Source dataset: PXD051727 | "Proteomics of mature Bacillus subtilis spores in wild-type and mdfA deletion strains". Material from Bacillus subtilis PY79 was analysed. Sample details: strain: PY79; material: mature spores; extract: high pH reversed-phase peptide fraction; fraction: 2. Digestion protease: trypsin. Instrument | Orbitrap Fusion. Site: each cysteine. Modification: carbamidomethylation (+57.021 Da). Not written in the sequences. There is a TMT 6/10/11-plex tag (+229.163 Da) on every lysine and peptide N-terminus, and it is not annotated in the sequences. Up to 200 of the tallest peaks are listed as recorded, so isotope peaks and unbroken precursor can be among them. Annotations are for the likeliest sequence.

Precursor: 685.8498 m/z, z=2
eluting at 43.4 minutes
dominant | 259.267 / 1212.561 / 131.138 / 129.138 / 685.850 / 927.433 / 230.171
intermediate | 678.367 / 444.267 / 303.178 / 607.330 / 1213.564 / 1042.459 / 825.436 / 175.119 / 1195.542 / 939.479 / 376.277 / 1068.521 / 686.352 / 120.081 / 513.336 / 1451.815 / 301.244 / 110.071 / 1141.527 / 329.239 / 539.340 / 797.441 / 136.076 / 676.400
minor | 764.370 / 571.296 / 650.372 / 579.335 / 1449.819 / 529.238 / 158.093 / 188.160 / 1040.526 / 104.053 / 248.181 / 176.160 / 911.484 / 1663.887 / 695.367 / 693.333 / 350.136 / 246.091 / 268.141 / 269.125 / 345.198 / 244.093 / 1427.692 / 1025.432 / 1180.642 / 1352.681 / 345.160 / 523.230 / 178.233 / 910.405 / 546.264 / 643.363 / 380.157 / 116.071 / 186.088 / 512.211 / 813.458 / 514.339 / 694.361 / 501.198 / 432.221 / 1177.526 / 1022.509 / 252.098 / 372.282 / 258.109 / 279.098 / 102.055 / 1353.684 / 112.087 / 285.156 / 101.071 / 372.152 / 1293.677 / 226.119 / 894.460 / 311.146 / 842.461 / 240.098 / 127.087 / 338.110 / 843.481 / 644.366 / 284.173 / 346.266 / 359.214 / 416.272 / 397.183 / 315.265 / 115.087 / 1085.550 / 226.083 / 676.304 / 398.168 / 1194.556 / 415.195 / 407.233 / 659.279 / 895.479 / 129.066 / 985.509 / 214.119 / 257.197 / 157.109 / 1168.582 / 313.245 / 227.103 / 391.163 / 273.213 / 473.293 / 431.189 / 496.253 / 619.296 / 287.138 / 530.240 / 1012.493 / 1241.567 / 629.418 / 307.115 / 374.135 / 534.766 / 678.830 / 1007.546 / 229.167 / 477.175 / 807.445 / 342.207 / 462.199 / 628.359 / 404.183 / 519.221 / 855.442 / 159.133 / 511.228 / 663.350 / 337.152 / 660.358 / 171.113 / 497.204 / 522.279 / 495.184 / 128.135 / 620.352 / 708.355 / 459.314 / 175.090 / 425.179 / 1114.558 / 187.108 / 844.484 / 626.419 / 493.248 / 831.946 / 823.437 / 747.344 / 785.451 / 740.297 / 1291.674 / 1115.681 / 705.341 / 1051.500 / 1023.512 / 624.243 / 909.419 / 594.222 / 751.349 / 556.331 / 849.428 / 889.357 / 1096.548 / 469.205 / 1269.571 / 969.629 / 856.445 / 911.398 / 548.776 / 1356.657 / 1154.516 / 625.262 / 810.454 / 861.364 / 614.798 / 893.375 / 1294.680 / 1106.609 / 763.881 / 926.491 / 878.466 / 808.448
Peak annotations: {"175.119": "y1 +R", "303.178": "y2 +Q", "432.221": "y3 +E", "546.264": "y4 +N", "693.333": "y5 +F", "764.370": "y6 +A", "927.433": "y7 +Y", "1042.459": "y8 +D", "329.239": "b1 +V", "444.267": "b2 +D", "607.330": "b3 +Y", "678.367": "b4 +A", "825.436": "b5 +F", "939.479": "b6 +N", "1068.521": "b7 +E", "157.109": "y1-H2O", "158.093": "y1-NH3", "415.195": "y3-NH3", "529.238": "y4-NH3", "676.304": "y5-NH3", "747.344": "y6-NH3", "909.419": "y7-H2O", "910.405": "y7-NH3", "1025.432": "y8-NH3", "660.358": "b4-H2O", "1051.500": "b7-NH3", "301.244": "a1", "416.272": "a2", "579.335": "a3", "650.372": "a4", "797.441": "a5", "911.484": "a6", "1040.526": "a7", "685.850": "precursor²⁺", "226.083": "internal NE-H2O", "240.098": "internal EQ-H2O", "244.093": "internal NE", "258.109": "internal EQ", "279.098": "internal DY", "350.136": "internal DYA", "372.152": "internal NEQ", "391.163": "internal FNE", "462.199": "internal AFNE", "497.204": "internal DYAF", "519.221": "internal FNEQ", "101.071": "immonium Q", "102.055": "immonium E", "112.087": "immonium R-NH3", "120.081": "immonium F", "136.076": "immonium Y", "230.171": "tag ion", "128.135": "reporter", "129.138": "reporter", "131.138": "reporter", "530.240": "y4-NH3+i", "686.352": "precursor²⁺+i"}
Candidates:
1. VDYAFNEQR, 0.99
Modified residues: only the fixed ones
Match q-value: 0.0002
Species: Bacillus subtilis
Neutral mass: 1369.685 Da